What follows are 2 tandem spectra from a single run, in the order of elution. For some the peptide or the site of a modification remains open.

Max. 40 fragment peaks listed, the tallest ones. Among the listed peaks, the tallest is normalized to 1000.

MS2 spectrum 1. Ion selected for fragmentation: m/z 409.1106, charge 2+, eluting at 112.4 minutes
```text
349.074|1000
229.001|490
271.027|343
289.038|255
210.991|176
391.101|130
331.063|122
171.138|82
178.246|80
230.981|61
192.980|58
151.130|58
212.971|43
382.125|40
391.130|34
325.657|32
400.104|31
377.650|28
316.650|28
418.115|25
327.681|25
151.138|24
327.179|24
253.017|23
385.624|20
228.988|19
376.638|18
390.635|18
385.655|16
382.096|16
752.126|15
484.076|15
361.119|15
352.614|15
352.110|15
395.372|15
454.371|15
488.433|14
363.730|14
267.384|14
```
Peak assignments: none made
ID: unknown

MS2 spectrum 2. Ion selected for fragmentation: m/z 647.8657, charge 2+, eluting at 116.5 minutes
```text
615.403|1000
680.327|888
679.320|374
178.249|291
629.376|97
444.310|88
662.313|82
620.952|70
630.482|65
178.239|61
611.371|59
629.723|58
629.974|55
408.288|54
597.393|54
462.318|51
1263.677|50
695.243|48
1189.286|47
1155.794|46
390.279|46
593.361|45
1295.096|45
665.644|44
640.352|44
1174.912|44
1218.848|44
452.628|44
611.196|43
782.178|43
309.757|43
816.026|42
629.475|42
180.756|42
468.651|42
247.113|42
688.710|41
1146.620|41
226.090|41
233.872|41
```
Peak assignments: none made
ID: no confident match

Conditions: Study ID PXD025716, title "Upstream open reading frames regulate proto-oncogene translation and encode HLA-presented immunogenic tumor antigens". The sample under study is from Homo sapiens. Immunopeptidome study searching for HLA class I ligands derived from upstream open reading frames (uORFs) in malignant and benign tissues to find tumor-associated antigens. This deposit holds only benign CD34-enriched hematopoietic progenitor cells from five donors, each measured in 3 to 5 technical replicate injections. Which protease was used? None; the peptides were measured undigested. The fragmentation method was CID.